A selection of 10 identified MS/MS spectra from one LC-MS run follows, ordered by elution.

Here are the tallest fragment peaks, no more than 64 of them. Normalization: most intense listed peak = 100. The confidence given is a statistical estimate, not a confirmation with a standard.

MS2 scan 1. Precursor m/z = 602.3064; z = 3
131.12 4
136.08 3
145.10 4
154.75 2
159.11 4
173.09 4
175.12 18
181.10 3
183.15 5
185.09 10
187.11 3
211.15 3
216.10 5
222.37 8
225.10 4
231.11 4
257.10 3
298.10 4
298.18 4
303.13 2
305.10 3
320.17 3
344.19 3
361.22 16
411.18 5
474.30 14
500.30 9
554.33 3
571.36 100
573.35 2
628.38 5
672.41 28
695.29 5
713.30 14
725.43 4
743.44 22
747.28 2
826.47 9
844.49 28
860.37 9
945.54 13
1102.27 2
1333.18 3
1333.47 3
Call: LC[Carbamidomethyl]HSSQFTTATPLSVR
Confidence in the match: 99%
Modifications: carbamidomethylation on C2 | Chemical formula: C77H125N23O25S | Intensity explained: 82% | Bonds covered: 10 of 15 | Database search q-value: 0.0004 | Residues the ladder does not order: L1-H3, S4-Q6, S14-V15
Annotated peaks: 571.36 y5, 672.41 y6, 844.49 y8, 743.44 y7, 175.12 y1, 361.22 y3, 713.30 b6, 474.30 y4, 945.54 y9, 860.37 b7, 826.47 y8-H2O, 216.10 int(SQ), 695.29 b6-H2O, 411.18 b3, 183.15 int(PL-CO), 225.10 int(HS), 298.10 int(C[Carbamidomethyl]H), 159.11 int(SV-CO), 298.18 int(PLS), 145.10 int(TA-CO), 725.43 y7-H2O, 173.09 int(TA), 344.19 y3-NH3, 187.11 int(SV), 211.15 int(PL), 554.33 y5-NH3, 303.13 int(SSQ)

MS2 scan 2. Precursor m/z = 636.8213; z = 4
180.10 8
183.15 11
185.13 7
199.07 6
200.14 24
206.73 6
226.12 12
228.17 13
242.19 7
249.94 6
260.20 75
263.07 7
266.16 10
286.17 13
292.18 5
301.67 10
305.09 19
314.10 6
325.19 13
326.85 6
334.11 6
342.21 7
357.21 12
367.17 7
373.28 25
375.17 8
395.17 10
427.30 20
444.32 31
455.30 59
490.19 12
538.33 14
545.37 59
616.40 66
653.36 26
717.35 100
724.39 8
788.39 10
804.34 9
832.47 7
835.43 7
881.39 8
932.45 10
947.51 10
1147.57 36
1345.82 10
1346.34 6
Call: KVNLM[Oxidation]DASGAEHKAEDDTATAILK
Confidence in the match: 99%
Modifications: oxidation on M5 | Chemical formula: C106H178N30O40S | Intensity explained: 84% | Bonds covered: 16 of 23 | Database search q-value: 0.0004 | Residues the ladder does not order: K1-V2, A10-K13, A14-E15, D17-T18, L23-K24
Annotated peaks: 717.35 b6, 260.20 y2, 616.40 y6, 545.37 y5, 455.30 b4, 1147.57 y11, 444.32 y4, 653.36 b6-CH4SO, 373.28 y3, 200.14 int(KA), 427.30 a4, 538.33 b5-CH4SO, 228.17 b2, 325.19 b3-NH3, 286.17 int(TAI), 490.19 int(NLM[Oxidation]D), 357.21 int(ATAI), 932.45 b9, 301.67 b5²⁺, 788.39 b7, 947.51 y9, 266.16 int(HK), 395.17 int(GAEH), 375.17 int(NLM[Oxidation]), 342.21 b3, 263.07 int(M[Oxidation]D), 835.43 y16²⁺, 242.19 y2-H2O, 185.13 int(AI), 832.47 y8, 334.11 int(M[Oxidation]DA)

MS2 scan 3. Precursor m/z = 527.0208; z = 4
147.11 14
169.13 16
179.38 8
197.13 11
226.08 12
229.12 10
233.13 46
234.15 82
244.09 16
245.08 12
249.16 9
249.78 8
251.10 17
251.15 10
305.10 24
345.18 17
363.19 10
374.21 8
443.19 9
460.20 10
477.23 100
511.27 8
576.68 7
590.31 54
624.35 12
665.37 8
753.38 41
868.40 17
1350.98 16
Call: M[Oxidation]ILHLKDEQLDYLNESK
Confidence in the match: 99%
Modifications: oxidation on M1 | Chemical formula: C92H149N23O31S | Intensity explained: 80% | Bonds covered: 10 of 16 | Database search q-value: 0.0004 | Residues the ladder does not order: M1-L3, K6-L10
Annotated peaks: 477.23 y4, 234.15 y2, 590.31 y5, 233.13 a2, 753.38 y6, 345.18 y3-H2O, 868.40 y7, 244.09 int(NE), 147.11 y1, 624.35 b5, 245.08 int(DE), 226.08 int(NE-H2O), 197.13 b2-CH4SO, 251.15 int(LH), 363.19 y3, 460.20 y4-NH3, 229.12 int(LD), 374.21 b3, 511.27 b4

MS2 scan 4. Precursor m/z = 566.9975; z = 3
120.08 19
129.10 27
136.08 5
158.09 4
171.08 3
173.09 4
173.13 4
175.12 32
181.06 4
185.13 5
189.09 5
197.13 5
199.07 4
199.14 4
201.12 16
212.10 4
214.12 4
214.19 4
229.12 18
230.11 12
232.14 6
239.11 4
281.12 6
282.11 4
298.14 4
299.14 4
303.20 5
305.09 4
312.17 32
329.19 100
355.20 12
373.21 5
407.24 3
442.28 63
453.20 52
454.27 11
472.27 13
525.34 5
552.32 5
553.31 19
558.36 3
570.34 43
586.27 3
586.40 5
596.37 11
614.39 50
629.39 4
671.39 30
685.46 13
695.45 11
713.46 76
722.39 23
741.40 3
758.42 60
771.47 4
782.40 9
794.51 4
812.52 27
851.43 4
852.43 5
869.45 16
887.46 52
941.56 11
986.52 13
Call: KISITAVVESTQLPGR
Confidence in the match: 99%
Modifications: none | Chemical formula: C74H131N21O24 | Intensity explained: 75% | Bonds covered: 10 of 15 | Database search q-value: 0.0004 | Residues the ladder does not order: K1-A6
Annotated peaks: 329.19 y3, 713.46 b7, 442.28 y4, 758.42 y7, 887.46 y8, 614.39 b6, 570.34 y5, 312.17 y3-NH3, 175.12 y1, 671.39 y6, 812.52 b8, 553.31 y5-NH3, 229.12 int(VE), 869.45 y8-H2O, 201.12 int(IS), 986.52 y9, 685.46 a7, 230.11 int(TQ), 596.37 b6-H2O, 941.56 b9, 695.45 b7-H2O, 232.14 y2, 189.09 int(ST), 586.40 a6, 373.21 int(SITA), 525.34 b5-H2O, 212.10 int(TQ-H2O), 199.14 int(VV), 214.19 a2, 158.09 y1-NH3, 173.13 int(IS-CO), 794.51 b8-H2O, 173.09 int(TA), 741.40 y7-NH3, 171.08 int(ST-H2O)

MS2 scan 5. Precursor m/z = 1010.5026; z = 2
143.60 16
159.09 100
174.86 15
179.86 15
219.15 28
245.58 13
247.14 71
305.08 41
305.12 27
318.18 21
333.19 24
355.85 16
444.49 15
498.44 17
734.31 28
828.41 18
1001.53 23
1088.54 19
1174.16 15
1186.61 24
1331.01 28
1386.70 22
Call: VFAWSNEGQALNEQLWK
Confidence in the match: 90%
Modifications: none | Chemical formula: C93H134N24O27 | Intensity explained: 49% | Bonds covered: 5 of 16 | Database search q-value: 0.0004 | Residues the ladder does not order: V1-F2, W4-E7, G8-Q9, A10-L15, W16-K17
Annotated peaks: 159.09 imm W, 247.14 b2, 219.15 a2, 1186.61 y10, 333.19 y2, 1001.53 y8, 318.18 b3

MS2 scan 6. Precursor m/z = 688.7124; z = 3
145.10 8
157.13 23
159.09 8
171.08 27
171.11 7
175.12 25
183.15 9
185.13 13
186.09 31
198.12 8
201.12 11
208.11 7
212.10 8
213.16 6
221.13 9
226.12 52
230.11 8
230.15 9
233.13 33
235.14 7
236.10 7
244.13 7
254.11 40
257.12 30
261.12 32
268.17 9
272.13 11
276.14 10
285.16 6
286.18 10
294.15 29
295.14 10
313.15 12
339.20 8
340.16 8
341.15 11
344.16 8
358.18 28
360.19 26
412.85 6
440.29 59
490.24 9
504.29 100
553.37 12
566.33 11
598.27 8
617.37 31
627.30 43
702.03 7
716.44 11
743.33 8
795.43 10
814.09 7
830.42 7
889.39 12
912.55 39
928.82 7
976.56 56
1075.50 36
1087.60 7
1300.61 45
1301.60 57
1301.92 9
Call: IATAVGAQTFQPYVLPLM[Oxidation]K
Confidence in the match: 90%
Modifications: oxidation on M18 | Chemical formula: C96H154N22O26S | Intensity explained: 41% | Bonds covered: 7 of 18 | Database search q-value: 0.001 | Residues the ladder does not order: I1-A2, A4-Q11, P12-Y13, P16-L17, M18-K19
Annotated peaks: 504.29 y4, 440.29 y4-CH4SO, 976.56 y8, 912.55 y8-CH4SO, 617.37 y5, 257.12 int(GAQ), 294.15 y2, 360.19 int(PYV), 157.13 a2, 185.13 b2, 716.44 y6, 566.33 b7-H2O, 276.14 y2-H2O, 286.18 b3, 795.43 b9-H2O, 230.15 y2-CH4SO, 268.17 b3-H2O, 339.20 b4-H2O, 1087.60 y9-NH3, 244.13 y4-NH3²⁺

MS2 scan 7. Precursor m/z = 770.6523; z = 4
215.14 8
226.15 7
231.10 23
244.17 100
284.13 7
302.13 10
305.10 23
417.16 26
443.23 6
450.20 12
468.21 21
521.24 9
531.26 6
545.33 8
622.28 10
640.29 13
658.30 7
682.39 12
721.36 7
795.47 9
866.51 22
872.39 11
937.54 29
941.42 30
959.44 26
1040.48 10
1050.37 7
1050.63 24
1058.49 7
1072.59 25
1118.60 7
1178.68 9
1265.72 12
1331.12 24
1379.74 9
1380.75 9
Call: EPTGTATVDSVITEADINSQLAALHSTIPK
Confidence in the match: 90%
Modifications: none | Chemical formula: C132H219N35O49 | Intensity explained: 77% | Bonds covered: 14 of 29 | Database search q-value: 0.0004 | Residues the ladder does not order: E1-T7, V8-D9, I12-I17, S26-I28, P29-K30
Annotated peaks: 244.17 y2, 941.42 b10-H2O, 937.54 y9, 959.44 b10, 417.16 int(TEAD), 1050.63 y10, 231.10 int(TE), 866.51 y8, 468.21 b5-H2O, 640.29 b7-H2O, 682.39 y6, 1265.72 y12, 872.39 b9, 302.13 int(VDS), 1040.48 b11-H2O, 795.47 y7, 1380.75 y13 iso1, 1178.68 y11, 1379.74 y13, 215.14 int(IT), 545.33 y5, 658.30 b7, 1058.49 b11, 226.15 y2-H2O, 284.13 int(VDS-H2O)

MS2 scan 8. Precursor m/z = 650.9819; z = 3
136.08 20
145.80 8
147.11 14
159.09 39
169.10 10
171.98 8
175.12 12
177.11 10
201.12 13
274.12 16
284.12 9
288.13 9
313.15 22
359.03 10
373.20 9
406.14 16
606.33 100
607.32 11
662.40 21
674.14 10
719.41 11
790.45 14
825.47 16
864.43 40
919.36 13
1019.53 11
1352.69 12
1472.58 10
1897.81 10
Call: QFM[Oxidation]YFDALEALPTNFK
Confidence in the match: 90%
Modifications: oxidation on M3 | Chemical formula: C92H131N19O26S | Intensity explained: 41% | Bonds covered: 5 of 15 | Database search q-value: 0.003 | Residues the ladder does not order: Q1-A7, L8-E9, P12-F15
Annotated peaks: 606.33 y5, 313.15 int(PTN), 136.08 imm Y, 406.14 b3-NH3, 147.11 y1, 790.45 y7, 919.36 b7, 719.41 y6

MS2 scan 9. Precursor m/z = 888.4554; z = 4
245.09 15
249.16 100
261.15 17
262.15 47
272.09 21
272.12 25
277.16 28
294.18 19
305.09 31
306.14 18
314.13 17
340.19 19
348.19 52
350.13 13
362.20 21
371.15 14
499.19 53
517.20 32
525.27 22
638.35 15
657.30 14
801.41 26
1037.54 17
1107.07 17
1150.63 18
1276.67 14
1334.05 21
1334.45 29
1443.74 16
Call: LYAAYDSQSPELPTISEEIGHVIVHYLYTNK
Confidence in the match: 90%
Modifications: none | Chemical formula: C163H244N38O51 | Intensity explained: 53% | Bonds covered: 11 of 30 | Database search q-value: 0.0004 | Residues the ladder does not order: L1-Y2, A4-S9, P10-L12, P13-V22, V24-H25, N30-K31
Annotated peaks: 249.16 a2, 348.19 b3, 277.16 b2, 801.41 y6, 525.27 y4, 362.20 y3, 1150.63 y9, 306.14 int(YAA), 1037.54 y8, 261.15 y2, 314.13 int(SPE), 1107.07 y19²⁺, 638.35 y5, 1276.67 y22²⁺, 350.13 int(AYD)

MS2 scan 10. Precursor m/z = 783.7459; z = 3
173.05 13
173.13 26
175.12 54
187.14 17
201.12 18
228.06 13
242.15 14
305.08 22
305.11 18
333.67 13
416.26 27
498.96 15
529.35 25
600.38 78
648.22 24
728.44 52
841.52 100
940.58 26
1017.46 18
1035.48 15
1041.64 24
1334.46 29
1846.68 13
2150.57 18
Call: ITLEDM[Oxidation]QTSLC[Carbamidomethyl]TVLQAIIQR
Confidence in the match: 90%
Modifications: oxidation on M6 and carbamidomethylation on C11 | Chemical formula: C99H173N27O34S2 | Intensity explained: 68% | Bonds covered: 7 of 19 | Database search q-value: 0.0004 | Residues the ladder does not order: I1-C11, A16-I17, I18-Q19
Annotated peaks: 841.52 y7, 600.38 y5, 175.12 y1, 728.44 y6, 416.26 y3, 173.13 int(SL-CO), 940.58 y8, 1041.64 y9, 1017.46 b9-H2O, 201.12 int(SL), 187.14 a2, 242.15 int(LQ)

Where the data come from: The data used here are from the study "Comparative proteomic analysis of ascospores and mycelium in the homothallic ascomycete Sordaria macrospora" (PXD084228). Sampled organism(s): Sordaria macrospora. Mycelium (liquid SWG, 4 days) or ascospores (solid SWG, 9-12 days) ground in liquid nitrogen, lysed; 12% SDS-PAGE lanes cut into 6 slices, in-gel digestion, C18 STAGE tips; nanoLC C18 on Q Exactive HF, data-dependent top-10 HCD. Recorded for this sample: genotype: wild type; medium: SWG medium. The protease used was trypsin. Acquired on Q Exactive HF with HCD.